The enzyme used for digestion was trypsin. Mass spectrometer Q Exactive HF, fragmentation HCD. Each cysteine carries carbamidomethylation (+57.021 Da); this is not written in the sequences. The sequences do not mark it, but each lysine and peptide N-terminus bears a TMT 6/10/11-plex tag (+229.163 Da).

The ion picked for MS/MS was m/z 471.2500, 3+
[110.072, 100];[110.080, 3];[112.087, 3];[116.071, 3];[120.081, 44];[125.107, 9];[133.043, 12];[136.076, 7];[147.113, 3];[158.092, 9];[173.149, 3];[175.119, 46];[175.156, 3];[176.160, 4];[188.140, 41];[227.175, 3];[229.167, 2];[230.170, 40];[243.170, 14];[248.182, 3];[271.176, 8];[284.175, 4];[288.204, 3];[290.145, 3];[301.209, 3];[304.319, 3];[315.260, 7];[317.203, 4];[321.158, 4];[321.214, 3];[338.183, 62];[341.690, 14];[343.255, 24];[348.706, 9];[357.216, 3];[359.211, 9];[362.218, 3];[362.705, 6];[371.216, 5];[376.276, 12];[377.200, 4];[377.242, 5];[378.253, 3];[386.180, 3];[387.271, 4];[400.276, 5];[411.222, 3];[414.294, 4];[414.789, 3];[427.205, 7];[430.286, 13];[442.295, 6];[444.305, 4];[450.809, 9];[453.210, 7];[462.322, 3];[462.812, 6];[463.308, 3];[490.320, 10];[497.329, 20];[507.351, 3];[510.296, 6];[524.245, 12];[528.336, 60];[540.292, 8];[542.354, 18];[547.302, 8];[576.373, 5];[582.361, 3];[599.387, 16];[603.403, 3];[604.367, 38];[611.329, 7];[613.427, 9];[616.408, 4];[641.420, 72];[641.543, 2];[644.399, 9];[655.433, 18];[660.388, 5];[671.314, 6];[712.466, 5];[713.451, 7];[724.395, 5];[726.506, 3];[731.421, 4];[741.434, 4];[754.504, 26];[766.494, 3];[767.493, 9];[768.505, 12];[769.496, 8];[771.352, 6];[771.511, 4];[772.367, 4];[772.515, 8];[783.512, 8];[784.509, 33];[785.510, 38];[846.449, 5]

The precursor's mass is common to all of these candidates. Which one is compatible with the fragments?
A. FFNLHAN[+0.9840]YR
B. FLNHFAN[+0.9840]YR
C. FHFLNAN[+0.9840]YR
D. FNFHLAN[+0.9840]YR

B = FLNHFAN[+0.9840]YR.

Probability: 99%
Annotation:
y1 175.12
y2 338.18
y3 453.21
y4 524.25
y5 671.31
b1 377.24
b2 490.32
b3 604.37
b4 2+ 371.22
y1-NH3 158.09
y2-NH3 321.16
b4-NH3 724.40
b4-NH3 2+ 362.71
a3 576.37
imm H 110.07
imm R-NH3 112.09
imm F 120.08
imm Y 136.08
cleaved tag 230.17